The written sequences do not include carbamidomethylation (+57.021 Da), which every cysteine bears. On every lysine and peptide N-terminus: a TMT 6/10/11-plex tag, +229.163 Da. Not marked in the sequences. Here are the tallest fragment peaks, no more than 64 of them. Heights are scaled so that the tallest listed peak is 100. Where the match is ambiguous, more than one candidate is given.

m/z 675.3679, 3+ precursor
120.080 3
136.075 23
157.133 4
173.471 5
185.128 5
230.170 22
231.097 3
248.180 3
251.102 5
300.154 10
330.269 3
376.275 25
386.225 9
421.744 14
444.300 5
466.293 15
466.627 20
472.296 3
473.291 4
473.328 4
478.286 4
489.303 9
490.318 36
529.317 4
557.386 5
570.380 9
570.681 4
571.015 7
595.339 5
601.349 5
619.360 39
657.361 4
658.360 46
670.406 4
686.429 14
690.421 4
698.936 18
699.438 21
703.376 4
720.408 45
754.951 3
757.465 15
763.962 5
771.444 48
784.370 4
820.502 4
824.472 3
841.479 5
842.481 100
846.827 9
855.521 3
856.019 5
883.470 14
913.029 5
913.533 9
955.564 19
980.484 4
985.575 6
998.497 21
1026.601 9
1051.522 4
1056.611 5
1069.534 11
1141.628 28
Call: ELGELALAN(deam)YTENK
ID confidence: firm
Modifications: deamidation on N9
Molecular formula: C84[13C]8H148N18[15N]2O30
Calculated monoisotopic mass: 2023.0879 Da
Protein: aldehyde dehydrogenase (NAD(+)) (CTHT_0006570, G0RYG1)
Protein positions: 566-579
Protein's organism: Chaetomium thermophilum
Neutral mass: 2023.082 Da
Fragment annotation:
120.080 3 none
136.075 23 imm Y
157.133 4 LA-CO internal
173.471 5 none
185.128 5 LA internal
230.170 22 intact tag
231.097 3 TE internal
248.180 3 none
251.102 5 none
300.154 10 LGE internal
330.269 3 none
376.275 25 y1
386.225 9 none
421.744 14 none
444.300 5 a2
466.293 15 none
466.627 20 none
472.296 3 b2
473.291 4 y2-NH3
473.328 4 none
478.286 4 none
489.303 9 none
490.318 36 y2
529.317 4 b3
557.386 5 none
570.380 9 none
570.681 4 none
571.015 7 none
595.339 5 none
601.349 5 y3-H2O
619.360 39 y3
657.361 4 none
658.360 46 b4
670.406 4 none
686.429 14 none
690.421 4 none
698.936 18 none
699.438 21 none
703.376 4 y4-NH3
720.408 45 y4
754.951 3 none
757.465 15 none
763.962 5 none
771.444 48 b5
784.370 4 none
820.502 4 none
824.472 3 b6-H2O
841.479 5 none
842.481 100 b6
846.827 9 none
855.521 3 none
856.019 5 none
883.470 14 y5
913.029 5 none
913.533 9 none
955.564 19 b7
980.484 4 y6-H2O
985.575 6 none
998.497 21 y6
1026.601 9 b8
1051.522 4 y7-H2O
1056.611 5 none
1069.534 11 y7
1141.628 28 b9

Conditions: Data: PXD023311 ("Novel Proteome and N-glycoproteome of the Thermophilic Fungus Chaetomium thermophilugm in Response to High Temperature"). Species: Thermochaetoides thermophila. Experimental condition: strain: CGMCC 3.17990; material: mycelium; medium: CCM medium; time: 3 days growth; temperature: 30, 50 and 55 °C mixed in one TMT set; fraction: 9. enzyme=trypsin. The mass spectrometer used was Q Exactive Plus, with HCD as the fragmentation method.